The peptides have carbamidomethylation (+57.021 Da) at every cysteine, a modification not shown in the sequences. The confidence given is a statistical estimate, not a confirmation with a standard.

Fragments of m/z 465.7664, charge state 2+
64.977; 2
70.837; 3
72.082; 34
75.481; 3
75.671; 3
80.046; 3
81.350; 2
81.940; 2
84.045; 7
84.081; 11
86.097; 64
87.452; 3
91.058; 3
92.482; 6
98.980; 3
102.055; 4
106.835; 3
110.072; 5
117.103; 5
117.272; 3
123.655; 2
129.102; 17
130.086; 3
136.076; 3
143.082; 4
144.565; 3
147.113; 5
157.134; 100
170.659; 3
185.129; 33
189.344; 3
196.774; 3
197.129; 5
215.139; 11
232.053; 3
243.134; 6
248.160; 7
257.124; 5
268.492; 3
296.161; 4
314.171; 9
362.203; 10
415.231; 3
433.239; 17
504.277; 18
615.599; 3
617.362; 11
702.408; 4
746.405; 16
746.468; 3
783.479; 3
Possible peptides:
1) AIELAANTK: 0.99
Mods: none
Theoretical neutral mass: 929.5182 Da
Precursor error: +0.1 ppm
Share of listed intensity explained: 75%
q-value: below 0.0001
Protein's organism: Dicentrarchus labrax
Observed mass: 929.518 Da
Residues whose order the peaks leave open: A1-I2
Interpreted peaks:
- imm(E-H2O), 84.045
- imm(K-NH3), 84.081
- imm(L/I), 86.097
- imm(E), 102.055
- y_1-H2O, 129.102
- y_1-NH3, 130.086
- int AA, 143.082
- y_1, 147.113
- a_2, 157.134
- b_2, 185.129
- int IE-CO, 215.139
- int IE, 243.134
- y_2, 248.160
- int AAN, 257.124
- b_3-H2O, 296.161
- b_3, 314.171
- y_3, 362.203
- y_4-H2O, 415.231
- y_4, 433.239
- y_5, 504.277
- y_6, 617.362
- y_7, 746.405

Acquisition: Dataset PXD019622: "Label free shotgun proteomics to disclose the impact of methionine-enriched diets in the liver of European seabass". Sampled organism(s): Dicentrarchus labrax. The sample: material: liver; time: 85 days of feeding. Protease: trypsin. What were the spectra measured on? Q Exactive.